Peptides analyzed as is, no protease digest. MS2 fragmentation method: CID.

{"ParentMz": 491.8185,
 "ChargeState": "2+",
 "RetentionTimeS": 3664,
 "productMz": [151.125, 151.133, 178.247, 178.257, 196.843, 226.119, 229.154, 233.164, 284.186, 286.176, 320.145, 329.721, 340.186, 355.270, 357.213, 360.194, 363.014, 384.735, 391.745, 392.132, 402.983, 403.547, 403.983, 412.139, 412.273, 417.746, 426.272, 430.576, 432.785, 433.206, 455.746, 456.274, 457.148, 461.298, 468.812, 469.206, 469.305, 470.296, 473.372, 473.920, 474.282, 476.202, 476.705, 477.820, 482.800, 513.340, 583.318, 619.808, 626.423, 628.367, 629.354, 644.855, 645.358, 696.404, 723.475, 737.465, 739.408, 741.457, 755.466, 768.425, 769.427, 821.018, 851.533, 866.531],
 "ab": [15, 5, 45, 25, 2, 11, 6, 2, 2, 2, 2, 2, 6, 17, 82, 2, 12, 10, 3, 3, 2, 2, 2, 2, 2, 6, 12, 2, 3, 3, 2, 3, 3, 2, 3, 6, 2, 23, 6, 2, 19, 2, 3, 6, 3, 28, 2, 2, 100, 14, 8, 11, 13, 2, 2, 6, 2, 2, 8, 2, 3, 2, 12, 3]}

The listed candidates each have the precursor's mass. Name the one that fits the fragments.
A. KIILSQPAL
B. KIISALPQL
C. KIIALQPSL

KIISALPQL, labeled B.

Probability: 99%
Identified fragments: 226.12 [int. PQ], 340.19 [y3-NH3], 355.27 [b3], 357.21 [y3], 426.27 [b8^2], 470.30 [y4], 513.34 [b5], 626.42 [b6], 628.37 [y6], 723.48 [b7], 741.46 [y7], 851.53 [b8]